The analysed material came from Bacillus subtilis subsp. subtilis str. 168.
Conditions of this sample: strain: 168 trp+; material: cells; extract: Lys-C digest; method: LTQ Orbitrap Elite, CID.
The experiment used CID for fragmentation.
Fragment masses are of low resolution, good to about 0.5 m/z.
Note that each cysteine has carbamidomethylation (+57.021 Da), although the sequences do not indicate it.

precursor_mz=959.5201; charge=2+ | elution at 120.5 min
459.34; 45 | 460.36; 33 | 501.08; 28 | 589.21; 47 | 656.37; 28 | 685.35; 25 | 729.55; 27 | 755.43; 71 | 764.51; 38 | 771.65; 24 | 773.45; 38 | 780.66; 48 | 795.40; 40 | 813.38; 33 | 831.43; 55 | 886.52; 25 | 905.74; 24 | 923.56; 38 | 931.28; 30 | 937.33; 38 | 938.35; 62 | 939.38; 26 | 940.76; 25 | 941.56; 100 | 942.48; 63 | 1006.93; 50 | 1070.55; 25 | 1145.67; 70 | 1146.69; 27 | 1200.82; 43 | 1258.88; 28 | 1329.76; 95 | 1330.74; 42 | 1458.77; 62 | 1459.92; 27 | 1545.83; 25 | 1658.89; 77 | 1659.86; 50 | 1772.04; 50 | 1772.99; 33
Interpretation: ATGEVMAIGRTLEESLLK
P(correct): 99%
Mods: none
Elemental formula: C82H144N22O28S
Theoretical neutral mass: 1917.0241 Da
Intensity explained: 57%
Backbone bonds with an ion: 10 of 17
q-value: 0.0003
Precursor neutral mass: 1917.026 Da
Ion assignments: 1329.76 y12 or b13, 1658.89 b16, 755.43 b8-18, 1145.67 y10, 1458.77 b14, 831.43 y7, 1772.04 b17, 1659.86 b16 13C, 780.66 y14^2+, 589.21 b6, 1200.82 b12, 773.45 b8, 460.36 y4, 1772.99 b17 13C, 1258.88 y11, 656.37 b13-18^2+ or y12-18^2+, 1146.69 y10 13C, 1459.92 b14 13C, 886.52 b17^2+, 1545.83 b15, 1070.55 b11-17, 771.65 y14-18^2+